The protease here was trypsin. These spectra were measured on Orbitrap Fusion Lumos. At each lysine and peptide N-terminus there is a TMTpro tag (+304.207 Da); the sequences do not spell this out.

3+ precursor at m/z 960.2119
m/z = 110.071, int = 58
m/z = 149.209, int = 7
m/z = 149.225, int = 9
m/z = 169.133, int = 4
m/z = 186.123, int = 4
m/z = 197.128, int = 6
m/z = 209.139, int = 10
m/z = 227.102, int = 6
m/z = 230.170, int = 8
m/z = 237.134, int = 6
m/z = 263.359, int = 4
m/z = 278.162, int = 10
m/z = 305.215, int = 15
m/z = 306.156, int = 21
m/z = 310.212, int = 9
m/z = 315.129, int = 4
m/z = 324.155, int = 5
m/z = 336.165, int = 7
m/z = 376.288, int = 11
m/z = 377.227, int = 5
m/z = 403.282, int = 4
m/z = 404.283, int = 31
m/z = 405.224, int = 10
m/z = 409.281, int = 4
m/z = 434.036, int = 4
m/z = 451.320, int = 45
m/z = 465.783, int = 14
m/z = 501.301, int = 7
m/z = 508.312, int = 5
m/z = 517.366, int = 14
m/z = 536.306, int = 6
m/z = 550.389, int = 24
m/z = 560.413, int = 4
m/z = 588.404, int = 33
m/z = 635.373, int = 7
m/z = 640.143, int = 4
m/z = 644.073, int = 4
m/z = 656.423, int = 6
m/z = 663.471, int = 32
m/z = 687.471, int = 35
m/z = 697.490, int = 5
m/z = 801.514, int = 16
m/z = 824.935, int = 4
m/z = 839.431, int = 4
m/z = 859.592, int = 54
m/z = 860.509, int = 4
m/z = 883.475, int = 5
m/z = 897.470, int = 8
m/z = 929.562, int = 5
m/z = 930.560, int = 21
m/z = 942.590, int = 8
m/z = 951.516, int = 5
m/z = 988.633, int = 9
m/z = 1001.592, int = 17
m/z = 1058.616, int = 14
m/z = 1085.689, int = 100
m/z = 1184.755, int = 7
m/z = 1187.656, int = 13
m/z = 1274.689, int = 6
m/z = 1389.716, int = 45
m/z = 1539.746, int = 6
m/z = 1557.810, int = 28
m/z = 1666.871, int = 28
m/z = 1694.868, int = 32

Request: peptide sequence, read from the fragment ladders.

Precursor at m/z 960.2119 and 3+, hence neutral mass 2877.614 Da.

y series, read from the C-terminus, beginning at water plus a proton (19.018):
y1 451.320: +432.302 = K(+304.21)
y2 550.389: +99.069 = V
y3 663.471: +113.082 = L/I
y5 859.592: +196.121 = maybe P + V; order not shown
y6 988.633: +129.041 = E
y7 1085.689: +97.056 = P
y8 1184.755: +99.066 = V
Intact peptide (MH+) less the final y ion: 1693.87 = unidentified residues

The b ions, taken from the N-terminus, build up from a proton (1.007):
b1 404.283: +403.276 = V with the terminal +304.21
b2 517.366: +113.083 = L/I
b3 588.404: +71.038 = A
b4 687.471: +99.067 = V
b5 801.514: +114.043 = N
b6 930.560: +129.046 = E
b7 1001.592: +71.032 = A
b8 1058.616: +57.024 = G
b9 1187.656: +129.040 = E
b10 1274.689: +87.033 = S
b11 1389.716: +115.027 = D
b13 1557.810: +168.094 = maybe A + P; order not shown
b14 1694.868: +137.058 = H

Partial sequence: VLAVNEAGESD[gap 168.094]HVPE[gap 196.121]LVK. L stands for leucine or isoleucine, which have the same mass.

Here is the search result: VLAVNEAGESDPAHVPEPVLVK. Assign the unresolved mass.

168.094 = PA (calculated 168.090)
196.121 = PV (calculated 196.121)
Whole peptide: calculated 2877.610 Da, measured 2877.614.

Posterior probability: 0.99
Peaks accounted for:
110.071: imm H
169.133: int VP-CO
197.128: int VP
209.139: int HV-CO
227.102: int PE
237.134: int HV
305.215: intact tag
306.156: int PAH
310.212: int PVL
315.129: int NEA
324.155: int PEP
376.288: a1
404.283: b1
405.224: int PAHV
409.281: int PVLV
451.320: y1
517.366: b2
536.306: int PEPVL
550.389: y2
560.413: a3
588.404: b3
635.373: int PEPVLV
663.471: y3
687.471: b4
801.514: b5
839.431: b14-NH3²⁺
859.592: y5
897.470: b15²⁺
930.560: b6
988.633: y6
1001.592: b7
1058.616: b8
1085.689: y7
1184.755: y8
1187.656: b9
1274.689: b10
1389.716: b11
1557.810: b13
1666.871: a14
1694.868: b14